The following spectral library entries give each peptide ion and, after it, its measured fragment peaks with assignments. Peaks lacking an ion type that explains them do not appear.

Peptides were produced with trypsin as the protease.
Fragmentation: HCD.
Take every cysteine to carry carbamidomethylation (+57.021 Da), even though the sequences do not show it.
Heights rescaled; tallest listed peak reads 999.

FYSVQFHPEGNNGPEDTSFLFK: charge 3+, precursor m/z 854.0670
(283.145 999) "a2"
(294.181 235) "y2"
(311.139 205) "b2"
(1651.780 197) "y15"
(1125.540 172) "y20(2+)"
(1083.538 149) "y9"
(380.162 144) "b3-H2O"
(1140.562 126) "y10"
(742.416 118) "y6"
(542.277 105) "y9(2+)"
(398.170 103) "b3"
(315.167 103) "int SVQ"
(857.447 90) "y7"
(1634.755 87) "y15-NH3"
(407.265 87) "y3"
(826.388 82) "y15(2+)"
(986.495 78) "y8"
(1117.030 77) "y20-NH3(2+)"
(285.134 76) "int FH"
(1117.510 71) "b9-H2O"
(641.366 68) "y5"
(895.410 60) "y16(2+) isotope"
(187.108 59) "int SV"
(1023.966 59) "y18-NH3(2+)"
(909.429 57) "b7"
(894.915 49) "y16(2+)"
(886.908 48) "y16-NH3(2+) isotope"
(227.103 48) "int PE"
(462.235 46) "int SVQF"
(1425.678 45) "y13"
(251.104 44) "int YS"
(342.131 41) "int PED"
(228.135 40) "int VQ"
(199.109 39) "int PE-CO"
(257.141 39) "int FH-CO"
(554.339 37) "y4"
(886.412 36) "y16-NH3(2+)"
Posterior probability: 99%

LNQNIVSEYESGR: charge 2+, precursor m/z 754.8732
(926.424 999) "y8"
(827.356 817) "y7"
(1153.558 365) "y10"
(243.110 251) "int NQ"
(1039.503 248) "y9"
(611.284 231) "y5"
(228.135 183) "b2"
(470.235 172) "b4"
(1264.580 134) "y11-NH3"
(356.194 129) "b3"
(583.323 121) "b5"
(740.325 117) "y6"
(200.140 115) "a2"
(175.120 114) "y1"
(453.209 105) "b4-NH3"
(211.109 99) "b2-NH3"
(319.173 85) "y3"
(1395.649 80) "y12"
(566.293 72) "b5-NH3"
(632.297 71) "y11-H2O(2+)"
(339.168 59) "b3-NH3"
(908.408 57) "y8-H2O"
(338.186 49) "b3-H2O"
(442.241 42) "a4"
Posterior probability: 99%

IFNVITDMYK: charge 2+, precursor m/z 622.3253
(136.076 999) "immonium Y"
(233.165 897) "a2"
(147.113 709) "y1"
(770.377 564) "y6"
(983.483 439) "y8"
(657.295 404) "y5"
(130.086 395) "y1-NH3"
(261.159 339) "b2"
(375.206 277) "b3"
(1130.554 234) "y9"
(310.177 198) "y2"
(330.169 177) "int ITD"
(441.217 168) "y3"
(556.238 123) "y4"
Posterior probability: 99%

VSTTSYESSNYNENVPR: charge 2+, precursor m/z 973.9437
(1179.543 999) "y10"
(272.172 775) "y2"
(1308.583 760) "y11"
(1471.662 481) "y12"
(1558.681 438) "y13"
(1092.517 381) "y9"
(1005.487 315) "y8"
(728.375 308) "y6"
(270.145 224) "b3-H2O"
(891.433 219) "y7"
(1659.719 142) "y14"
(614.331 130) "y5"
(1291.571 125) "y11-NH3"
(485.283 115) "y4"
(175.120 106) "y1"
(371.195 95) "b4-H2O"
(1162.518 93) "y10-NH3"
(1290.568 89) "y11-H2O"
(458.224 76) "b5-H2O"
(159.114 69) "a2"
Posterior probability: 99%